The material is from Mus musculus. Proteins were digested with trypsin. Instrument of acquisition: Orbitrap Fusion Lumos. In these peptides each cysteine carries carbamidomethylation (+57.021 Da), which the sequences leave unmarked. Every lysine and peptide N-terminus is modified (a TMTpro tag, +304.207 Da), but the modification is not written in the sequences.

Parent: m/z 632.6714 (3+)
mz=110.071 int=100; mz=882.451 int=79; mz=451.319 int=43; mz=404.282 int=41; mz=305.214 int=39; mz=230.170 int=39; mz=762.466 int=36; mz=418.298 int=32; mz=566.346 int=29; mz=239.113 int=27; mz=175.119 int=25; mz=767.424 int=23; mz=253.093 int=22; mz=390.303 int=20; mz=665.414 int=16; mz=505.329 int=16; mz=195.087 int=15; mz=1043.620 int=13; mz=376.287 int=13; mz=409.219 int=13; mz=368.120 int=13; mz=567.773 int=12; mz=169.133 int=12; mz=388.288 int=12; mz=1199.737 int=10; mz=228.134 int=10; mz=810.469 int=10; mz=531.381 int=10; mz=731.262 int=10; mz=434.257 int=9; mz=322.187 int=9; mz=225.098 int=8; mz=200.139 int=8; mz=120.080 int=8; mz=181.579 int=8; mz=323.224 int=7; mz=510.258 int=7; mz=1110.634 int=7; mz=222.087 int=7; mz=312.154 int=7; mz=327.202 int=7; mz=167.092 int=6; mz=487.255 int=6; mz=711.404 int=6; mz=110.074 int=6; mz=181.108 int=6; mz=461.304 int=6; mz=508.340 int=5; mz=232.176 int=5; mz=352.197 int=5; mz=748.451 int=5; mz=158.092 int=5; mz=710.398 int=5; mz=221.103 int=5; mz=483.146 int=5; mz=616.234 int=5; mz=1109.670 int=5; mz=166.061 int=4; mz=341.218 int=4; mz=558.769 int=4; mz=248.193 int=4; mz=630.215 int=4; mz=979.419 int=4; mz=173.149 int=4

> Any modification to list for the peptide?
No.

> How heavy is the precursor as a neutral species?
1894.992 Da, calculated as (m/z − 1.00728) × 3.

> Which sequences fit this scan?
VTFDDHDPVDK (99%)

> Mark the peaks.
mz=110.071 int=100 imm. H; mz=882.451 int=79 b_5; mz=451.319 int=43 y_1; mz=404.282 int=41 b_1; mz=305.214 int=39 intact tag; mz=230.170 int=39 ?; mz=762.466 int=36 y_4; mz=418.298 int=32 ?; mz=566.346 int=29 y_2; mz=239.113 int=27 ?; mz=175.119 int=25 ?; mz=767.424 int=23 b_4; mz=253.093 int=22 internal-DH; mz=390.303 int=20 ?; mz=665.414 int=16 y_3; mz=505.329 int=16 b_2; mz=195.087 int=15 ?; mz=1043.620 int=13 ?; mz=376.287 int=13 a_1; mz=409.219 int=13 ?; mz=368.120 int=13 internal-DDH; mz=567.773 int=12 b_7(2+); mz=169.133 int=12 ?; mz=388.288 int=12 ?; mz=1199.737 int=10 ?; mz=228.134 int=10 ?; mz=810.469 int=10 ?; mz=531.381 int=10 ?; mz=731.262 int=10 ?; mz=434.257 int=9 ?; mz=322.187 int=9 ?; mz=225.098 int=8 internal-DH-CO; mz=200.139 int=8 ?; mz=120.080 int=8 imm. F; mz=181.579 int=8 ?; mz=323.224 int=7 ?; mz=510.258 int=7 b_6(2+); mz=1110.634 int=7 ?; mz=222.087 int=7 ?; mz=312.154 int=7 internal-DPV; mz=327.202 int=7 ?; mz=167.092 int=6 ?; mz=487.255 int=6 ?; mz=711.404 int=6 ?; mz=110.074 int=6 ?; mz=181.108 int=6 ?; mz=461.304 int=6 ?; mz=508.340 int=5 ?; mz=232.176 int=5 ?; mz=352.197 int=5 ?; mz=748.451 int=5 ?; mz=158.092 int=5 ?; mz=710.398 int=5 ?; mz=221.103 int=5 ?; mz=483.146 int=5 internal-DDHD; mz=616.234 int=5 ?; mz=1109.670 int=5 ?; mz=166.061 int=4 ?; mz=341.218 int=4 ?; mz=558.769 int=4 b_7-H2O(2+); mz=248.193 int=4 ?; mz=630.215 int=4 ?; mz=979.419 int=4 ?; mz=173.149 int=4 ?

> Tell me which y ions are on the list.
y1, y2, y3 and y4.

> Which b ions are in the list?
b1, b2, b4, b5, b6 and b7.

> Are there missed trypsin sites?
Count: 0.

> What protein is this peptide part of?
Heterogeneous nuclear ribonucleoproteins A2/B1 (Hnrnpa2b1, O88569), residues 158 to 168.